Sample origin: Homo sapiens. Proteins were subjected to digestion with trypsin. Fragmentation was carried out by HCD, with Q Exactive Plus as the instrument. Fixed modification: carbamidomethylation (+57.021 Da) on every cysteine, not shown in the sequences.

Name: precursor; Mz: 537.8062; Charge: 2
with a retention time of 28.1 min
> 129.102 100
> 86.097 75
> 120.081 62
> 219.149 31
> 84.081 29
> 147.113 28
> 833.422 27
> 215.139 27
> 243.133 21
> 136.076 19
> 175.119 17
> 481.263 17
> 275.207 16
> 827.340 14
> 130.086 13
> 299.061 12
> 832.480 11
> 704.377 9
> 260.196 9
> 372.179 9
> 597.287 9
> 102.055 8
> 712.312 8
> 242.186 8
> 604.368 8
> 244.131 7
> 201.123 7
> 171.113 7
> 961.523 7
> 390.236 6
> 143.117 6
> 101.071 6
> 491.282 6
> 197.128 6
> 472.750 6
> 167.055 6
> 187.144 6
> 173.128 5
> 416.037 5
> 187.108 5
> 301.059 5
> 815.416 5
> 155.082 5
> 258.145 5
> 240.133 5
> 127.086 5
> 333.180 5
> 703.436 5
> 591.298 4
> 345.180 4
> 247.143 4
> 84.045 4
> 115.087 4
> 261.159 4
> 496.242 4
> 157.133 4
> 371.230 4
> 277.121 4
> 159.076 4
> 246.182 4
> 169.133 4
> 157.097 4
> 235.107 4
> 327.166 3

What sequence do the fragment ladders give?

For precursor m/z 537.8062 and charge 2+: neutral mass 1073.598 Da.

The y ladder begins at 19.018 (water plus a proton) and is read from the C-terminus:
y1 147.113: +128.095 = K
y2 275.207: +128.094 = K
y3 390.236: +115.029 = tentatively D
y4 491.282: +101.046 = T
y5 604.368: +113.086 = L/I
y6 703.436: +99.068 = V
y7 832.480: +129.044 = E
y8 961.523: +129.043 = E
Gap from the last y ion to MH+: 113.08 = L/I

b ladder, read from the N-terminal end, beginning with a proton (1.007):
b2 243.133: +242.126 = a gap, perhaps E + L/I, or K + N
b3 372.179: +129.046 = E

What the steps support is LEEVLT[115.029 Da]KK; they leave the rest open. Each L may be isoleucine.

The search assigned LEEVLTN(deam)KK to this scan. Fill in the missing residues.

Gap 115.029 -> N(deam) (115.027)
The peptide's calculated mass is 1073.597 Da.

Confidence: 99%
Fragment ions: {"imm(E-H2O)": 84.05, "imm(K-NH3)": 84.08, "imm(L/I)": 86.10, "imm(E)": 102.06, "y1-H2O": 129.10, "y1-NH3": 130.09, "y1": 147.11, "a2": 215.14, "b2": 243.13, "y2": 275.21, "internal TN(deam)K-H2O": 327.17, "internal TN(deam)K": 345.18, "b3": 372.18, "y3": 390.24, "y8-NH3++": 472.75, "y8++": 481.26, "y4": 491.28, "y5": 604.37, "y6": 703.44, "y7": 832.48, "y8": 961.52}